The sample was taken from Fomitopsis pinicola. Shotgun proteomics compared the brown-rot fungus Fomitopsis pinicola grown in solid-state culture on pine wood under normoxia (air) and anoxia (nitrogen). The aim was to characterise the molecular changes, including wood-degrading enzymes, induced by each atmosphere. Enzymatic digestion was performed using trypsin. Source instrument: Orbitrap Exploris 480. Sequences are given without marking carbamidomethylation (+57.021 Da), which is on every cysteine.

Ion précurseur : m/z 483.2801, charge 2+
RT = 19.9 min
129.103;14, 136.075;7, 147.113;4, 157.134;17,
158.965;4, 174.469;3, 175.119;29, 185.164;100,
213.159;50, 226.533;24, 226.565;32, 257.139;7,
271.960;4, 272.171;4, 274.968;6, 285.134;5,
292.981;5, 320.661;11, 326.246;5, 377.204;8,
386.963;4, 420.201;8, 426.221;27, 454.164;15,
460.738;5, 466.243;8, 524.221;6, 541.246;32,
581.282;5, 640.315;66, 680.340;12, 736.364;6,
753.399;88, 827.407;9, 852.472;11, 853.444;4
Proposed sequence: LVIVDNHR (0.99)
PTMs: none
Precursor error: +0.2 ppm
Intensity explained: 67%
Bonds covered: 6 of 7
Measured neutral mass: 964.546 Da
Residues the ladder does not order: N6-H7
Matched peaks:
175.119  y1
185.164  a2
213.159  b2
320.661  y5^2+
326.246  b3
377.204  y6^2+
426.221  y3
524.221  y4-NH3
541.246  y4
640.315  y5
753.399  y6
852.472  y7